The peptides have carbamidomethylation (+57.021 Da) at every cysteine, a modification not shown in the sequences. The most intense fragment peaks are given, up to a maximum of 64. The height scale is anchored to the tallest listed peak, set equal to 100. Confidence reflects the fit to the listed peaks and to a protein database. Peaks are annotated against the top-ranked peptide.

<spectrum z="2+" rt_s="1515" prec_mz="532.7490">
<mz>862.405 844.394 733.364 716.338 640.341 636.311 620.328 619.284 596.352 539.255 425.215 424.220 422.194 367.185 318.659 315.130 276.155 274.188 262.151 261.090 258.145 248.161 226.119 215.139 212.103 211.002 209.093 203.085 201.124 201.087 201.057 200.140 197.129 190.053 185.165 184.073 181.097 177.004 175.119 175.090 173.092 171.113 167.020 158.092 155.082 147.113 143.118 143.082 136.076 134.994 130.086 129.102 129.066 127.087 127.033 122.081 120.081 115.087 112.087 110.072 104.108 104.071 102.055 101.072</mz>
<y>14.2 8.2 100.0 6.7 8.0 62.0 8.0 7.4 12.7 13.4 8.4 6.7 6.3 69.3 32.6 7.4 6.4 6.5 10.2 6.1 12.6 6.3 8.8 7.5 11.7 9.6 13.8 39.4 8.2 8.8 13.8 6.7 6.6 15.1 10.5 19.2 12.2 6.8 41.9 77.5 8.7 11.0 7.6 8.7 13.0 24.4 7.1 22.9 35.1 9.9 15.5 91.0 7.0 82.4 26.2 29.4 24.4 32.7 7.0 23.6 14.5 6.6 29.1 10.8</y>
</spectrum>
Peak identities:
102.055  immonium E
112.087  immonium R-NH3
136.076  immonium Y
158.092  y1-NH3
175.090  a2
175.119  y1
203.085  b2
212.103  PN internal
261.090  ME internal
262.151  y2
318.659  y5++
367.185  y6++
425.215  y3
539.255  y4
619.284  y5-NH3
636.311  y5
716.338  y6-NH3
733.364  y6
844.394  y7-H2O
862.405  y7
Putative peptide: AMEPPNYSR
P(correct): 0.90
Modified residues: none | Chemical formula: C45H69N13O15S | Calculated monoisotopic mass: 1063.4757 Da | Bonds covered: 7 of 8 | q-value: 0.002 | Residues the ladder does not order: A1-M2

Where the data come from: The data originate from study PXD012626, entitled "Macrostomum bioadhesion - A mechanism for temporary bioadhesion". The sample derives from Macrostomum lignano. Sample conditions: strain: DV1. The protease used was trypsin. Spectra were acquired by HCD fragmentation; the instrument was Q Exactive.